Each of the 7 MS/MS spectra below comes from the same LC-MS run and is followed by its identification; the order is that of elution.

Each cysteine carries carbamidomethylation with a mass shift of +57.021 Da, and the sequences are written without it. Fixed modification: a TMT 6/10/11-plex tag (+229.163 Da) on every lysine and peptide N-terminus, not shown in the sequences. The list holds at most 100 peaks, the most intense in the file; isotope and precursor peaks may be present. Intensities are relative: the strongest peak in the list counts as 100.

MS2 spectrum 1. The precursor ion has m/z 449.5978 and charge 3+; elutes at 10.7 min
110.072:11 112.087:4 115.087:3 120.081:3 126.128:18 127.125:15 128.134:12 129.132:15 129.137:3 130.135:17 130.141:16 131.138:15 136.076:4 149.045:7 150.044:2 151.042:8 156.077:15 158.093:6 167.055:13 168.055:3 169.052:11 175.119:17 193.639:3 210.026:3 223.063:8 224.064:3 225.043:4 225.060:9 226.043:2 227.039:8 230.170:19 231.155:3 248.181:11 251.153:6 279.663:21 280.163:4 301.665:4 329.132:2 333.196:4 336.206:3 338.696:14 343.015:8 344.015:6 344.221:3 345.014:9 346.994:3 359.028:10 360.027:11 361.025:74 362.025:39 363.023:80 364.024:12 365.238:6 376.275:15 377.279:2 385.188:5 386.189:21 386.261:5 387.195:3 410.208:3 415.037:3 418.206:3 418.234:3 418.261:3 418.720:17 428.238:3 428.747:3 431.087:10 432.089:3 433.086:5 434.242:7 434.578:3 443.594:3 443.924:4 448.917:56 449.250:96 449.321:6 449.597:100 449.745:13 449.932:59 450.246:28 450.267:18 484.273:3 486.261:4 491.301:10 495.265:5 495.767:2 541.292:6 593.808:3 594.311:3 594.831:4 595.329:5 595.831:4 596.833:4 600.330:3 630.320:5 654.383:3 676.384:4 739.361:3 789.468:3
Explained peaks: 449.60 -> precursor^3; 449.93 -> precursor^3 isotope; 279.66 -> b3^2; 230.17 -> whole tag; 450.27 -> precursor^3 2nd isotope; 126.13 -> reporter ion; 130.14 -> reporter ion; 130.14 -> reporter ion; 131.14 -> reporter ion; 129.13 -> reporter ion; 376.28 -> y1; 127.13 -> reporter ion; 338.70 -> y4^2; 128.13 -> reporter ion; 491.30 -> y2; 541.29 -> b3-NH3; 280.16 -> b3^2 isotope; 486.26 -> b7^2; 443.92 -> precursor-NH3^3; 112.09 -> immonium R-NH3; 676.38 -> y4; 301.67 -> y3-NH3^2; 789.47 -> y5; 428.75 -> b6^2; 129.14 -> reporter ion; 443.59 -> precursor-H2O^3; 193.64 -> b1^2; 336.21 -> b4^2; 654.38 -> b4-NH3; 377.28 -> y1 isotope
Best candidate: RGDIGQDK
Match confidence: good, 90%
Runners-up: none found
Stretches of unproven order: G2-D3, G5-Q6

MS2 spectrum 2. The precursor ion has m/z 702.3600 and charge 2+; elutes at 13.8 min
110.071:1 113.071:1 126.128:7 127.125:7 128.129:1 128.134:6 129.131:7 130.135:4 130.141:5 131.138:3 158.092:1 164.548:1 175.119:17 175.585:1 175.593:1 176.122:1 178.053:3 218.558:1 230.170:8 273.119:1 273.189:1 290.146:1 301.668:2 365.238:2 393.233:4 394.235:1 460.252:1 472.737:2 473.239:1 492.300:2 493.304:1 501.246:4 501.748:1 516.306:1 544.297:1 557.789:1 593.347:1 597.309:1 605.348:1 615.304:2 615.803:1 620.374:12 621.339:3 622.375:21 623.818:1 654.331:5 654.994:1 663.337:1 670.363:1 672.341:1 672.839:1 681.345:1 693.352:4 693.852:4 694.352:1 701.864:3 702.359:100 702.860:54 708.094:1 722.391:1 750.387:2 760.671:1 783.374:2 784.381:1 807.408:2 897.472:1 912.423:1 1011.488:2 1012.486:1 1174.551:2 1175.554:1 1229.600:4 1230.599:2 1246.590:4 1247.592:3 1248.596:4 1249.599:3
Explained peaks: 702.36 -> precursor^2; 702.86 -> precursor^2 isotope; 175.12 -> y1; 230.17 -> whole tag; 127.13 -> reporter ion; 126.13 -> reporter ion; 129.13 -> reporter ion; 128.13 -> reporter ion; 654.33 -> y6; 130.14 -> reporter ion; 393.23 -> b1; 501.25 -> b7^2; 1229.60 -> b9; 693.85 -> precursor-NH3^2; 130.14 -> reporter ion; 693.35 -> precursor-H2O^2; 621.34 -> b3; 131.14 -> reporter ion; 1011.49 -> y9; 750.39 -> b4; 783.37 -> y7; 472.74 -> b6^2; 1230.60 -> b9 isotope; 492.30 -> b2; 615.30 -> b9^2; 365.24 -> a1; 807.41 -> b5; 694.35 -> precursor-NH3^2 isotope; 460.25 -> y4; 273.12 -> y2-NH3; 501.75 -> b7^2 isotope; 615.80 -> b9^2 isotope; 912.42 -> y8; 1012.49 -> y9 isotope; 290.15 -> y2; 394.24 -> b1 isotope; 557.79 -> b8^2; 128.13 -> reporter ion; 493.30 -> b2 isotope; 110.07 -> immonium H; 597.31 -> y5; 722.39 -> a4; 593.35 -> a3; 176.12 -> y1 isotope; 158.09 -> y1-NH3; 784.38 -> y7 isotope; 473.24 -> b6^2 isotope
Best candidate: YVEEGHGIDR
Match confidence: firm, 99%
Runners-up: none found
Stretches of unproven order: none

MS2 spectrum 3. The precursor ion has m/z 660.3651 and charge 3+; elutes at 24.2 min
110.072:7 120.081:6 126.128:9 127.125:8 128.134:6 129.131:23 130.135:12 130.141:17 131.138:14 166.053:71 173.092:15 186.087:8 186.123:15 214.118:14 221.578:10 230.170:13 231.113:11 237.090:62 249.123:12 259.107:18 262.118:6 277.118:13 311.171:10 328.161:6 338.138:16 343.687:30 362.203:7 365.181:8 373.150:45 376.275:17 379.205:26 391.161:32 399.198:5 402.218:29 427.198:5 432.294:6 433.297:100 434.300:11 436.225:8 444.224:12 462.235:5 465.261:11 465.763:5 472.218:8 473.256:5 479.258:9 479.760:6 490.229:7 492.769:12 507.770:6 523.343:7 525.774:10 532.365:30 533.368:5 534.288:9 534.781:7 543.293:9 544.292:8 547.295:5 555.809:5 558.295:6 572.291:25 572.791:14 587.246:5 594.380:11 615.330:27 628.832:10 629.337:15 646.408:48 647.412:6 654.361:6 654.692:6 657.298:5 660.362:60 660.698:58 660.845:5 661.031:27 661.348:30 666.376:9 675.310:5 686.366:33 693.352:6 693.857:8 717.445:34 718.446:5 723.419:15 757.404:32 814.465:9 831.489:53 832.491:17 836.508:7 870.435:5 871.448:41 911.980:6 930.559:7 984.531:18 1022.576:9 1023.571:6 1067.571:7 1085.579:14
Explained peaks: 660.36 -> precursor^3; 660.70 -> precursor^3 isotope; 661.03 -> precursor^3 2nd isotope; 572.29 -> b9^2; 129.13 -> reporter ion; 376.28 -> y1; 130.14 -> reporter ion; 723.42 -> y4; 629.34 -> b10^2 isotope; 131.14 -> reporter ion; 572.79 -> b9^2 isotope; 230.17 -> whole tag; 130.14 -> reporter ion; 594.38 -> y3; 628.83 -> b10^2; 666.38 -> b4; 126.13 -> reporter ion; 479.26 -> b7^2; 1022.58 -> y7; 693.86 -> b11^2 isotope; 127.13 -> reporter ion; 362.20 -> b5^2; 836.51 -> y5; 110.07 -> immonium H; 523.34 -> y2; 128.13 -> reporter ion; 120.08 -> immonium F; 479.76 -> b7^2 isotope; 654.36 -> precursor-H2O^3; 507.77 -> b8^2; 654.69 -> precursor-H2O^3 isotope; 693.35 -> b11^2; 1023.57 -> y7 isotope
Best candidate: VEAHGPHGEIEAFK
Match confidence: good, 90%
Runners-up: none found
Stretches of unproven order: V1-H4, P6-H7

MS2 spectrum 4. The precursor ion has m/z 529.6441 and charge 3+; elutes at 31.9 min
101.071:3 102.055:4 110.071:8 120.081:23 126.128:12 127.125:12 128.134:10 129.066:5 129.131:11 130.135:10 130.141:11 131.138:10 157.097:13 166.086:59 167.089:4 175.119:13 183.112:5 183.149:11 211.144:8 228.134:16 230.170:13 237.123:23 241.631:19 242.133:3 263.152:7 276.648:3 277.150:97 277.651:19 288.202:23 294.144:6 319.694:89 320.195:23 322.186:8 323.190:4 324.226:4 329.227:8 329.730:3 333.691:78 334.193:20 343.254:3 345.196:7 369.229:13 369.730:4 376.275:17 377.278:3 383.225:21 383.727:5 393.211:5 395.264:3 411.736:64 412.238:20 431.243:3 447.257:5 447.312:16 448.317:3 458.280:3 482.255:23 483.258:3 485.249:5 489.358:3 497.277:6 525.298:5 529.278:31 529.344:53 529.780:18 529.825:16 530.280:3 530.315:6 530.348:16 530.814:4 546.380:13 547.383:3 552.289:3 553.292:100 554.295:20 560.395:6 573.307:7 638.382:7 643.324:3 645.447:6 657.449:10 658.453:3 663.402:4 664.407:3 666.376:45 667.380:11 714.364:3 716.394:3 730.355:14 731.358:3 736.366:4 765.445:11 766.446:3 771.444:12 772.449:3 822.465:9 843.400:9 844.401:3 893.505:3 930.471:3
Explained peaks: 376.28 -> y1; 447.31 -> y2; 730.36 -> b6; 230.17 -> whole tag; 126.13 -> reporter ion; 127.13 -> reporter ion; 130.14 -> reporter ion; 129.13 -> reporter ion; 657.45 -> y4; 131.14 -> reporter ion; 130.14 -> reporter ion; 128.13 -> reporter ion; 329.23 -> y4^2; 560.40 -> y3; 102.06 -> immonium E; 930.47 -> b8; 731.36 -> b6 isotope; 658.45 -> y4 isotope; 448.32 -> y2 isotope; 377.28 -> y1 isotope; 329.73 -> y4^2 isotope
Best candidate: GAGEGELSPLAK
Match confidence: good, 90%
Runners-up: none found
Stretches of unproven order: G1-E6, L7-S8

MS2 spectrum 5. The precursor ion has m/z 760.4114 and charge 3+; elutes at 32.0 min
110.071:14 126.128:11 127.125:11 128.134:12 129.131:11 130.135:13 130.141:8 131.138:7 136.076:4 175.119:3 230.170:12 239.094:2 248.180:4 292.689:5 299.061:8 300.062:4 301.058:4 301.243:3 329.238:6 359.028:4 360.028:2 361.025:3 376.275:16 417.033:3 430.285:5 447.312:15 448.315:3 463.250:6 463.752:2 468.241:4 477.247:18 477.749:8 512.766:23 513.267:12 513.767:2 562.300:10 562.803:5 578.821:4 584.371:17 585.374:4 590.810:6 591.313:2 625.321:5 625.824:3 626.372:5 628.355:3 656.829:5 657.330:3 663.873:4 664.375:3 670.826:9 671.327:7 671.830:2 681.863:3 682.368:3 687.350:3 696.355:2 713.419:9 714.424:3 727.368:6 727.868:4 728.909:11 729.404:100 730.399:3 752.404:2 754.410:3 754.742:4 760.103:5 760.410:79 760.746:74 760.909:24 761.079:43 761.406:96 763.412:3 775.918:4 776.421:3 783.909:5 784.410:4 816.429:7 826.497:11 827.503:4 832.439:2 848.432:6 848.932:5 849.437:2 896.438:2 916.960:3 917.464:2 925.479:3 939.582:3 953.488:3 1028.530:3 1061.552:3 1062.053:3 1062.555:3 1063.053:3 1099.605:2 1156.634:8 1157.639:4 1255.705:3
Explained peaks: 760.41 -> precursor^3; 760.75 -> precursor^3 isotope; 761.08 -> precursor^3 2nd isotope; 512.77 -> b8^2; 477.25 -> b7^2; 584.37 -> y3; 376.28 -> y1; 447.31 -> y2; 110.07 -> immonium H; 130.14 -> reporter ion; 230.17 -> whole tag; 128.13 -> reporter ion; 513.27 -> b8^2 isotope; 129.13 -> reporter ion; 826.50 -> y5; 126.13 -> reporter ion; 127.13 -> reporter ion; 562.30 -> b9^2; 670.83 -> b11^2; 713.42 -> y4; 1156.63 -> y8; 130.14 -> reporter ion; 477.75 -> b7^2 isotope; 131.14 -> reporter ion; 816.43 -> b6; 671.33 -> b11^2 isotope; 848.43 -> b14^2; 727.37 -> b12^2; 329.24 -> b1; 590.81 -> b10^2; 430.29 -> b2; 562.80 -> b9^2 isotope; 848.93 -> b14^2 isotope; 783.91 -> b13^2; 292.69 -> y3^2; 468.24 -> b7-H2O^2; 585.37 -> y3 isotope; 727.87 -> b12^2 isotope; 754.74 -> precursor-H2O^3 isotope; 578.82 -> y8^2; 784.41 -> b13^2 isotope; 1157.64 -> y8 isotope; 663.87 -> y10^2; 827.50 -> y5 isotope; 775.92 -> y12^2; 1255.71 -> y9; 953.49 -> b7; 939.58 -> y6; 628.36 -> y9^2; 925.48 -> y15^2; 448.32 -> y2 isotope; 776.42 -> y12^2 isotope; 916.96 -> b15^2; 754.41 -> precursor-H2O^3; 664.38 -> y10^2 isotope; 301.24 -> a1; 714.42 -> y4 isotope; 591.31 -> b10^2 isotope; 671.83 -> b11^2 2nd isotope; 849.44 -> b14^2 2nd isotope; 513.77 -> b8^2 2nd isotope; 917.46 -> b15^2 isotope; 1099.61 -> y7
Best candidate: VTPSDSHAVGCILEHAK
Match confidence: firm, 99%
Runners-up: none found
Stretches of unproven order: P3-D5

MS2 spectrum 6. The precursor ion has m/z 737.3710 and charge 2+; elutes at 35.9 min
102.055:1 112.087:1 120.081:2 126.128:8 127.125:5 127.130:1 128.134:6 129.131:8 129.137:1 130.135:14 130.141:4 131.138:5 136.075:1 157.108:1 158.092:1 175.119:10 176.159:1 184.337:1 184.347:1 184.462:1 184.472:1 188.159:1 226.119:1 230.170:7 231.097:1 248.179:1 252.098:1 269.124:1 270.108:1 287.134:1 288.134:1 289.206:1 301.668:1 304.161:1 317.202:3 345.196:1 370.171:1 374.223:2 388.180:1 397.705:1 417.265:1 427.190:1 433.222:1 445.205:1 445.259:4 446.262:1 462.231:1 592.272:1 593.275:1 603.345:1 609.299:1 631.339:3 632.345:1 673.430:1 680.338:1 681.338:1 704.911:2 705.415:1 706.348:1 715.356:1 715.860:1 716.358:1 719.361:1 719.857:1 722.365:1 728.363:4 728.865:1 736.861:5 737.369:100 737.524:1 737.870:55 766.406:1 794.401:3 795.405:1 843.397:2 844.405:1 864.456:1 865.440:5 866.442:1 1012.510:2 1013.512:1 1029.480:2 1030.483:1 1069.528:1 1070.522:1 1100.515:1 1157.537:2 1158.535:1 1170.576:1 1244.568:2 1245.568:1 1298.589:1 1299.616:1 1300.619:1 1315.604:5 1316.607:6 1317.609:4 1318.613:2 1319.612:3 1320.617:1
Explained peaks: 737.37 -> precursor^2; 737.87 -> precursor^2 isotope; 130.14 -> reporter ion; 175.12 -> y1; 129.13 -> reporter ion; 126.13 -> reporter ion; 230.17 -> whole tag; 128.13 -> reporter ion; 127.13 -> reporter ion; 131.14 -> reporter ion; 865.44 -> b6; 130.14 -> reporter ion; 728.36 -> precursor-H2O^2; 445.26 -> b3; 794.40 -> b5; 631.34 -> b4; 317.20 -> b1; 120.08 -> immonium F; 1012.51 -> b7; 843.40 -> y7; 1157.54 -> y10; 1029.48 -> y8; 374.22 -> b2; 417.27 -> a3; 445.21 -> y4-NH3; 1299.62 -> b10; 728.87 -> precursor-H2O^2 isotope; 462.23 -> y4; 866.44 -> b6 isotope; 287.13 -> y2-NH3; 680.34 -> y6; 609.30 -> y5; 1069.53 -> b8; 136.08 -> immonium Y; 289.21 -> a1; 592.27 -> y5-NH3; 112.09 -> immonium R-NH3; 1170.58 -> b9; 1158.54 -> y10 isotope; 388.18 -> y3-NH3; 603.35 -> a4; 158.09 -> y1-NH3; 1100.52 -> y9; 795.41 -> b5 isotope; 1013.51 -> b7 isotope; 766.41 -> a5; 231.10 -> internal TE; 102.06 -> immonium E; 632.35 -> b4 isotope; 129.14 -> reporter ion; 681.34 -> y6 isotope; 1300.62 -> b10 isotope; 1030.48 -> y8 isotope; 127.13 -> reporter ion; 1070.52 -> b8 isotope; 304.16 -> y2; 157.11 -> y1-H2O; 446.26 -> b3 isotope; 844.41 -> y7 isotope; 593.28 -> y5-NH3 isotope
Best candidate: SGAWYAFGTER
Match confidence: firm, 99%
Runners-up: none found
Stretches of unproven order: none

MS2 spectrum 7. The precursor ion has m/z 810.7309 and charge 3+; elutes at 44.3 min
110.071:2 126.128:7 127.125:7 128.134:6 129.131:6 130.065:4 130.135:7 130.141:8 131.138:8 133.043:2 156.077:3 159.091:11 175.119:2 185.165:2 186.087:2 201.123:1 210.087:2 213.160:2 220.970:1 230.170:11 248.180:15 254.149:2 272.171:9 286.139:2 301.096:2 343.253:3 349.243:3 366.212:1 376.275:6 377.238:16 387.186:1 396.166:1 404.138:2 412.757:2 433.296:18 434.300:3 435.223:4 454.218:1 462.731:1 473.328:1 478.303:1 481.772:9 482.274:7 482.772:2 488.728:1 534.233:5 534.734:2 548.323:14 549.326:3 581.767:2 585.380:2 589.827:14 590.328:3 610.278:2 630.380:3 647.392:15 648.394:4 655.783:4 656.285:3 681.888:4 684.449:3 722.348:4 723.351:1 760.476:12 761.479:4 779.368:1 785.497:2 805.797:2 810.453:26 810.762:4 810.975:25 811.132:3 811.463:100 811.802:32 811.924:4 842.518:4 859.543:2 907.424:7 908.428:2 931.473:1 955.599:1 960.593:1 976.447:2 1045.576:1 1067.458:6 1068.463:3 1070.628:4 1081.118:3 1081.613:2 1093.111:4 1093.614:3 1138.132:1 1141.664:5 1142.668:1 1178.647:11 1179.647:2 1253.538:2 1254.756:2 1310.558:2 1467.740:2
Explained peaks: 433.30 -> y2; 377.24 -> b1; 647.39 -> y4; 548.32 -> y3; 760.48 -> y5; 159.09 -> immonium W; 230.17 -> whole tag; 131.14 -> reporter ion; 130.14 -> reporter ion; 126.13 -> reporter ion; 127.13 -> reporter ion; 907.42 -> b7; 130.14 -> reporter ion; 129.13 -> reporter ion; 1067.46 -> b8; 128.13 -> reporter ion; 376.28 -> y1; 722.35 -> b5; 761.48 -> y5 isotope; 648.39 -> y4 isotope; 842.52 -> y6-NH3; 1068.46 -> b8 isotope; 549.33 -> y3 isotope; 434.30 -> y2 isotope; 349.24 -> a1; 133.04 -> immonium C(cam); 908.43 -> b7 isotope; 1310.56 -> b10; 1253.54 -> b9; 859.54 -> y6; 404.14 -> internal CWG; 186.09 -> internal GAG; 779.37 -> b6; 960.59 -> y7; 723.35 -> b5 isotope
Best candidate: FGCGAGQCWGCTVIVDGK
Match confidence: firm, 99%
Runners-up: none found
Stretches of unproven order: G2-A5

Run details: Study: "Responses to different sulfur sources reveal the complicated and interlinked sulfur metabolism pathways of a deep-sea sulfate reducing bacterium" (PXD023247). Source organism: Oceanidesulfovibrio marinus. Sample conditions: run type: fraction series; strain: CS1; material: cells. The digesting enzyme was trypsin. The spectra come from Q Exactive Plus, and fragmentation was by HCD.